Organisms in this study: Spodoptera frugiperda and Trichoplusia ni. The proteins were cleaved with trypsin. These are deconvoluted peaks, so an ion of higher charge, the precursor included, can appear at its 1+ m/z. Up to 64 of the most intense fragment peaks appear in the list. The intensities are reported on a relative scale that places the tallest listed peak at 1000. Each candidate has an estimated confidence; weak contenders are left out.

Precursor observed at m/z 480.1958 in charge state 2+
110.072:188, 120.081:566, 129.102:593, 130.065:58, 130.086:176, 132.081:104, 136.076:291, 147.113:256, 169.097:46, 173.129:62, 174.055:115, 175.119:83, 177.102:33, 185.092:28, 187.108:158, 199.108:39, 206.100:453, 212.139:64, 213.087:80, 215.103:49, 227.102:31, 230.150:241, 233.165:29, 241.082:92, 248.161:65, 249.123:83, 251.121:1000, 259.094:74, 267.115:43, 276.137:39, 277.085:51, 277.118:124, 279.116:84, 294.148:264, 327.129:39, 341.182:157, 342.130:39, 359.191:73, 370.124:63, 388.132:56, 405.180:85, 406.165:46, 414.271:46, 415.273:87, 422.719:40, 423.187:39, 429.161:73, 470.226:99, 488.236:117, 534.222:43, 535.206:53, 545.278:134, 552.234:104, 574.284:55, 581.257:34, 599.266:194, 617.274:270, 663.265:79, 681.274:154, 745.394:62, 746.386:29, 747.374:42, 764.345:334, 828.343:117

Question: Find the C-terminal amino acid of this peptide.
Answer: K, that is, lysine.

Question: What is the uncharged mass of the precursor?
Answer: Mass (neutral) 958.377 Da, computed as (m/z − 1.00728) × 2.

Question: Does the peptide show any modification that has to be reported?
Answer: Yes. To be listed: oxidation on M6.

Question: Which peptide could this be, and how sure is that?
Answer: {"MFEEEM(+15.99)K": 0.99}

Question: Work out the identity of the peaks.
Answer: 251.121 a2; 129.102 y1-18; 120.081 imm F; 764.345 y6-64; 617.274 y5-64; 294.148 y2; 147.113 y1; 230.150 y2-64; 130.086 y1-17; 681.274 y5; 277.118 y2-17; 828.343 y6; 488.236 y4-64; 552.234 y4; 405.180 y3-18; 279.116 b2; 663.265 y5-18; 359.191 y3-64; 370.124 internal EEE-18; 388.132 internal EEE; 535.206 y4-17; 406.165 y3-17; 534.222 y4-18; 423.187 y3; 276.137 y2-18

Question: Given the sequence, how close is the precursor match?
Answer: The mass error is -0.6 ppm, as the calculated m/z is 480.1961.

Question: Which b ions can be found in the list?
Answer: b2.

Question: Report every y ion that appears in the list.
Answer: y1, y2, y3, y4, y5 and y6.

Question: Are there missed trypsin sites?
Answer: It has none.